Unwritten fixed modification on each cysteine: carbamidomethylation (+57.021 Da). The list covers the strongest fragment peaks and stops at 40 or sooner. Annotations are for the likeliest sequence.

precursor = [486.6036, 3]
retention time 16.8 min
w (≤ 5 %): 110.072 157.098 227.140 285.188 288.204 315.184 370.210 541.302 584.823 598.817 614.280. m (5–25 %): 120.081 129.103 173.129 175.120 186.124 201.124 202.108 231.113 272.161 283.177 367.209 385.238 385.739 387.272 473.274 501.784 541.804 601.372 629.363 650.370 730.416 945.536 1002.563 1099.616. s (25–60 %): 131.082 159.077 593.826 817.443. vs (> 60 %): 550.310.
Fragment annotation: 175.120 y1 +R, 288.204 y2 +L, 387.272 y3 +V, 601.372 y5 +DV, 730.416 y6 +E, 817.443 y7 +S, 945.536 y8 +K, 473.274 y8++, 1002.563 y9 +G, 501.784 y9++, 1099.616 y10 +P, 550.310 y10++, 593.826 y11++ +S, 650.370 y12++ +L, 159.077 b2 +SA, 272.161 b3 +L, 541.302 y10-H2O++, 584.823 y11-H2O++, 131.082 a2, 173.129 internal LS-CO, 186.124 internal GK, 201.124 internal LS, 283.177 internal PGK, 370.210 internal SPGK, 614.280 internal PGKSED
Putative peptide: SALSPGKSEDVVLR
Match probability: 0.99
PTMs: none | Mass error: +0.3 ppm | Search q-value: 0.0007 | Source protein: Acrosin-binding protein (ACRBP, Q8NEB7) | Protein positions: 516-529 | Cleavage: one end was not made by the enzyme | Order not fixed by the main ion series: S1-A2, D10-V11

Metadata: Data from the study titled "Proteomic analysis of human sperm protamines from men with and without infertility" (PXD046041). Species of origin: Homo sapiens. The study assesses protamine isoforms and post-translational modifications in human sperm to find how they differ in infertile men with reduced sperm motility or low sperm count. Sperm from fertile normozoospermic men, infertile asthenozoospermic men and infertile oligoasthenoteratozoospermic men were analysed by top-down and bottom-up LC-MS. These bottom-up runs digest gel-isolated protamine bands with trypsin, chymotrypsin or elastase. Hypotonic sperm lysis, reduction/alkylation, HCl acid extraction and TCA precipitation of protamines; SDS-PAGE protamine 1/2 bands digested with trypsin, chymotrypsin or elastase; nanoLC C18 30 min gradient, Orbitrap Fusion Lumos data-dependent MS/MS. The sample: material: sperm; extract: acid-extracted protamines, gel bands of protamine 1 and 2. Proteins were subjected to digestion with chymotrypsin. Instrument | Orbitrap Fusion Lumos.